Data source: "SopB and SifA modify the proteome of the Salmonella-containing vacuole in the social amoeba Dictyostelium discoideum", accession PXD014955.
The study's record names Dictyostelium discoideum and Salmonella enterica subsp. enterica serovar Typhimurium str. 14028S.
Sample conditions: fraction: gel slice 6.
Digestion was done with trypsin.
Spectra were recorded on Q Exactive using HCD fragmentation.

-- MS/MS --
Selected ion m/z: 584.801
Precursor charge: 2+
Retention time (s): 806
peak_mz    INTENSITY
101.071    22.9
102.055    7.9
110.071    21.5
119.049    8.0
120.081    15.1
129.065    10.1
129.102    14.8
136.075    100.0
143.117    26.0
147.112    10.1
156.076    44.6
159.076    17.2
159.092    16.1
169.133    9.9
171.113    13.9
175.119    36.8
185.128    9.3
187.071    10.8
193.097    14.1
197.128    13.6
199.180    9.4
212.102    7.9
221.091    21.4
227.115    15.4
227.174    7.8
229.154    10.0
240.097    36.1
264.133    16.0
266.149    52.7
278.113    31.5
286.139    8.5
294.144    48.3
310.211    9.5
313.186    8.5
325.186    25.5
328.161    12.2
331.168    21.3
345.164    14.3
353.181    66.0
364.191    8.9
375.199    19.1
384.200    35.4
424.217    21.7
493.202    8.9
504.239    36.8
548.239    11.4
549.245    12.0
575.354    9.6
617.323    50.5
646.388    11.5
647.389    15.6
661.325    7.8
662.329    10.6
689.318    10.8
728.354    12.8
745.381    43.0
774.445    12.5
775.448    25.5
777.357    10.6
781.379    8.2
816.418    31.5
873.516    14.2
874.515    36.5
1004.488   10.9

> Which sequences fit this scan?
[Gln->pyro-Glu]-QQLAQIEAER
Posterior probability: 99%

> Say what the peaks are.
175.119: y1, 375.199: y3, 504.239: y4, 617.323: y5, 745.381: y6, 816.418: y7, 240.097: b2, 353.181: b3, 424.217: b4, 728.354: y6-NH3, 364.191: y6-H2O^2, 212.102: a2, 325.186: a3, 313.186: int. QLA, 101.071: immonium Q, 102.055: immonium E

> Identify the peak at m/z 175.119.
For m/z 175.119, the assignment is y1: the last residue (R), charge 1+.

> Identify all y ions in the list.
y1, y3, y4, y5, y6 and y7.

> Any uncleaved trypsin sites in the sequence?
The peptide contains none.

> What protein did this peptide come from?
Syntaxin-7A (syn7A, Q54JY7, Dictyostelium discoideum), residues 246 to 255.